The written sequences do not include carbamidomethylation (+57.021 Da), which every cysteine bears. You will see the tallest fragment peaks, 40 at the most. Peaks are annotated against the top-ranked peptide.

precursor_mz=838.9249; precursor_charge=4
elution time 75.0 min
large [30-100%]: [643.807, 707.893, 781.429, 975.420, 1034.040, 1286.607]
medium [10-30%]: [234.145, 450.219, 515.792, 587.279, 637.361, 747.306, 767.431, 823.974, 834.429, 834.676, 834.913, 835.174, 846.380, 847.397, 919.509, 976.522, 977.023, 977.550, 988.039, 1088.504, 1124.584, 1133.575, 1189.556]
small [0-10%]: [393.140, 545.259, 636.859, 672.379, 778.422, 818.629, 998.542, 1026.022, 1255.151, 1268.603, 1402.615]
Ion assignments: 234.145 is y2 +SK, 450.219 is y4 +SE, 587.279 is y5 +H, 747.306 is y6 +C, 846.380 is y7 +V, 975.420 is y8 +E, 1088.504 is y9 +L, 1189.556 is y10 +T, 1286.607 is y11 +P, 643.807 is y11^2+, 515.792 is b8^2+, 636.859 is b10^2+ +LE, 672.379 is b11^2+ +A, 707.893 is b12^2+ +A, 781.429 is b13^2+ +F, 919.509 is b15^2+ +IY, 976.522 is b16^2+ +N, 1034.040 is b17^2+ +D, 1268.603 is y11-18, 1124.584 is b19-17^2+, 834.429 is precursor-18^4+, 834.676 is precursor-17^4+, 393.140 is internal YND, 977.023 is b16^2+ M+1
Rank 1: IYRVRINDLEAAFIYNDPTLEVCHSESK 99%
PTMs: only the fixed ones; Intensity explained: 78%; Bond coverage: 16 of 27; Protein match: Transcription initiation factor TFIID subunit 2 (TAF2, Q6P1X5); Position in protein: 72-99; Protein's organism: Homo sapiens; Neutral mass: 3351.670 Da

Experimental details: The sample is from Homo sapiens. Experimental condition: strain: U2OS; treatment: hydroxyurea; time: 2 h; extract: His10-SUMO-2 conjugate purification (denaturing). Digestion: trypsin. Fragmentation was done with HCD.